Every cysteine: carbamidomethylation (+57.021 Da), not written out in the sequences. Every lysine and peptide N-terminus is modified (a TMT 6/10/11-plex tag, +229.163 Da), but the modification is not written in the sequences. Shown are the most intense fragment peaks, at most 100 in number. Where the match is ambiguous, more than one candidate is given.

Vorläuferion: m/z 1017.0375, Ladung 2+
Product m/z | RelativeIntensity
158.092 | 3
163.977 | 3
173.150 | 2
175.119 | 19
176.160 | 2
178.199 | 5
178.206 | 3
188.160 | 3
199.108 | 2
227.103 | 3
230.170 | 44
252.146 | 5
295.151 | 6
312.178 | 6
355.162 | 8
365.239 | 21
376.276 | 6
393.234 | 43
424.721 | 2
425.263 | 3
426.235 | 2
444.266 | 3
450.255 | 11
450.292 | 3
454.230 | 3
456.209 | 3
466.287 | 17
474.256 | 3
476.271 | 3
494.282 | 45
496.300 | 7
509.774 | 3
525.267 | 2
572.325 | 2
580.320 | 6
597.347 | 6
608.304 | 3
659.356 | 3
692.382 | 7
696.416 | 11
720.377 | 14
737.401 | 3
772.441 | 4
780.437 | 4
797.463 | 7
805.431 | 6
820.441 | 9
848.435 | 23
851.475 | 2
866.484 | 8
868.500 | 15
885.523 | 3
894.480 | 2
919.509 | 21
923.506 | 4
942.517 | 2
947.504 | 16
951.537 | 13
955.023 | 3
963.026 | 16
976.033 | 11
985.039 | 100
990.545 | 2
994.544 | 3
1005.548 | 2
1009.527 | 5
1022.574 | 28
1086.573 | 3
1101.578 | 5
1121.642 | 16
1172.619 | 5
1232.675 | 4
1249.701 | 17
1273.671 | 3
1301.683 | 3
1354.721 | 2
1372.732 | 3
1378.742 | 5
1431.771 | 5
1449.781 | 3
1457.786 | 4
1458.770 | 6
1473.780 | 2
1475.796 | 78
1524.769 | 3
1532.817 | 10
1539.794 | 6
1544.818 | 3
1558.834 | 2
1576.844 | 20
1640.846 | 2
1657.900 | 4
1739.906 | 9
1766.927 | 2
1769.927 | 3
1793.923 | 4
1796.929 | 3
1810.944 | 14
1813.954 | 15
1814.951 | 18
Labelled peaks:
985.039 precursor-CH4SO++
1475.796 y14-CH4SO
494.282 b2
230.170 intact tag
393.234 b1
1022.574 y10-CH4SO
848.435 b5
365.239 a1
919.509 a6
1576.844 y15-CH4SO
175.119 y1
466.287 a2
1249.701 y12-CH4SO
947.504 b6
1121.642 y11-CH4SO
868.500 y8
720.377 b4
951.537 y9-CH4SO
696.416 y6
820.441 a5
355.162 int(PEQ)
797.463 y7
496.300 y4
692.382 a4
1539.794 y14
295.151 y2-NH3
580.320 y5-NH3
597.347 y5
312.178 y2
1378.742 y13-CH4SO
1172.619 b9-CH4SO
1101.578 b8-CH4SO
780.437 y7-NH3
1657.900 b14-CH4SO
425.263 y3
1273.671 b10-CH4SO
1086.573 y10
476.271 b2-H2O
454.230 int(PEQV)
158.092 y1-NH3
1372.732 b11-CH4SO
456.209 int(TPEQ)
1544.818 b13-CH4SO
1473.780 b12-CH4SO
1640.846 y15
525.267 int(PEQVA)
851.475 y8-NH3
Best hit: YTPEQVAM[Oxidation]ATVTALHR (prob. 0.99)
PTMs: oxidation on M8
Chemical formula: C86[13C]4H146N23[15N]O27S
Monoisotopic mass: 2032.0615 Da
Share of listed intensity explained: 73%
Cleavages seen: 13 of 15
Source protein: Fructose-bisphosphate aldolase B (Aldob, Q91Y97)
Location: 244-259

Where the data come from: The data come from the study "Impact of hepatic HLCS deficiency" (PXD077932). Species: Mus musculus. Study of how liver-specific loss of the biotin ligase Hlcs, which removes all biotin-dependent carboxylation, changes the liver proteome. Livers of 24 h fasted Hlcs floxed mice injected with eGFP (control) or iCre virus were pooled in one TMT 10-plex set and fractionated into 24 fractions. Protein digestion was performed with trypsin. Spectra from Orbitrap Fusion Lumos, fragmentation method HCD.